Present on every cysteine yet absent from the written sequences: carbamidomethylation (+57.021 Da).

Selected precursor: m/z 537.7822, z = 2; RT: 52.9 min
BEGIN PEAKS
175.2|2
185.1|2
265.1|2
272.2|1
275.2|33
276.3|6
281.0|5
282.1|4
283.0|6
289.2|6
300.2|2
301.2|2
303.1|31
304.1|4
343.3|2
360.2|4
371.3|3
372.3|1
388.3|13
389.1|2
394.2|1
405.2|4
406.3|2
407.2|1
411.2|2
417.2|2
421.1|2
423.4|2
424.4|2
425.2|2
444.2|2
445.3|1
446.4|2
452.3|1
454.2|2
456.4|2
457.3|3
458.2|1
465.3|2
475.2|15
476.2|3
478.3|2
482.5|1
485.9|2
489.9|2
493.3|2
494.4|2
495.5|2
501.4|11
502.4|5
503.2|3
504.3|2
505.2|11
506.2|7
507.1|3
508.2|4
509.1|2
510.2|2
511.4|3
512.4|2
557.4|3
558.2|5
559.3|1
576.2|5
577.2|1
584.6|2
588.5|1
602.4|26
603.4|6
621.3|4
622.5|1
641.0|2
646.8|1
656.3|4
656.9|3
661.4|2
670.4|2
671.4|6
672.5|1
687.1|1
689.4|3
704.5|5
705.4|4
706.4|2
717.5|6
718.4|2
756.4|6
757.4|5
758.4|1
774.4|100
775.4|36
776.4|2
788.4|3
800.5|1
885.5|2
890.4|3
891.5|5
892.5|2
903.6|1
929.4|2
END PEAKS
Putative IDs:
#1 ALDAWLETR, 99%
Modifications: none | Formula: C48H75N13O15 | Calculated monoisotopic mass: 1073.5506 Da | Precursor mass error: -0.7 ppm | Explained intensity: 9% | Bonds covered: 5 of 8 | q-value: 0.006 | Neutral mass: 1073.550 Da
Matched peaks: y3 at 405.2; y5 at 704.5; y7 at 890.4; b3 at 300.2; b4 at 371.3; b5 at 557.4; b6 at 670.4; y4-NH3 at 501.4; y3-NH3 or y6²⁺ at 388.3

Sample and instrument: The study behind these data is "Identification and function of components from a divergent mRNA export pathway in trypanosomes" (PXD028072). The sample under study is from Trypanosoma cruzi Dm28c. The sample: strain: Dm28c; treatment: pull-down bait TcSub2. The protein sample was treated with trypsin for digestion. The data come from LTQ Orbitrap XL ETD. Fragments were measured at unit resolution, so match them within 0.5 m/z.